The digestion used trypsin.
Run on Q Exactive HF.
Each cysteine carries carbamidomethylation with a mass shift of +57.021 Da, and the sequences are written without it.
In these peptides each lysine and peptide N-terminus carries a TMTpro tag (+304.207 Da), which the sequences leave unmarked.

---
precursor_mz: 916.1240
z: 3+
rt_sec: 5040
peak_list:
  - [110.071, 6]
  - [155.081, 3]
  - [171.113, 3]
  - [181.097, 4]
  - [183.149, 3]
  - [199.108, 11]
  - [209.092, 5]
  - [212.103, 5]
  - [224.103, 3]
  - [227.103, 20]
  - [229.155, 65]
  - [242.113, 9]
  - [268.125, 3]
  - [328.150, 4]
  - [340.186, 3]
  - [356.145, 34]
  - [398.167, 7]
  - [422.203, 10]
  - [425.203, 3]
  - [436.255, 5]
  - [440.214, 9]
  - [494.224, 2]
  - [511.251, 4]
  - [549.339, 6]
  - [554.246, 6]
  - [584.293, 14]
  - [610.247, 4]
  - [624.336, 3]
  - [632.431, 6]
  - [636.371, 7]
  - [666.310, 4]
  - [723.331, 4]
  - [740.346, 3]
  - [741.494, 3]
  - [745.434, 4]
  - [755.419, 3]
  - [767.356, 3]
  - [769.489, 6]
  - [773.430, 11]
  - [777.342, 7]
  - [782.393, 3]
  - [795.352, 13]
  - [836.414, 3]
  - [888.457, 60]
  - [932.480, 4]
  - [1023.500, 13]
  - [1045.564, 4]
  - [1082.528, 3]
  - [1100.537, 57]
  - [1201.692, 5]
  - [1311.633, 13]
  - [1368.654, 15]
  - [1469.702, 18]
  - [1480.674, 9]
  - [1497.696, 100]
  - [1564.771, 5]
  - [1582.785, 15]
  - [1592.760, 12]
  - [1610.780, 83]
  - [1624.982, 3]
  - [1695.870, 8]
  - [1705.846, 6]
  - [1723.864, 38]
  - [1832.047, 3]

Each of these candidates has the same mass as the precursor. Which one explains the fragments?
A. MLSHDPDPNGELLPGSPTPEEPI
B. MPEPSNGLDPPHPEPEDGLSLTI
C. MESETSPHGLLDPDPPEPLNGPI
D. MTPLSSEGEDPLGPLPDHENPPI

It's A: MLSHDPDPNGELLPGSPTPEEPI. b and y ions matched to peaks: 15 for A, 1 for B, 2 for C and 2 for D.

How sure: very strong, 99%
Fragment assignments:
  229.155 y2
  584.293 y5
  782.393 y7
  1023.500 y10
  436.255 b1
  549.339 b2
  636.371 b3
  773.430 b4
  888.457 b5
  1100.537 b7
  1311.633 b9
  1368.654 b10
  1497.696 b11
  1610.780 b12
  1723.864 b13
  340.186 y3-H2O
  755.419 b4-H2O
  1082.528 b7-H2O
  1480.674 b11-NH3
  740.346 b11-H2O 2+
  1592.760 b12-H2O
  1705.846 b13-H2O
  745.434 a4
  1469.702 a11
  1582.785 a12
  1695.870 a13
  155.081 int(PG)
  171.113 int(PT-CO)
  181.097 int(PT-H2O)
  199.108 int(PT)
  209.092 int(PE-H2O)
  212.103 int(PN)
  224.103 int(PGS-H2O)
  227.103 int(PE)
  242.113 int(PGS)
  328.150 int(TPE)
  356.145 int(PEE)
  398.167 int(PNGE)
  425.203 int(PTPE)
  440.214 int(PGSPT)
  511.251 int(PNGEL)
  554.246 int(PTPEE)
  610.247 int(PDPNGE)
  624.336 int(PNGELL)
  110.071 immonium H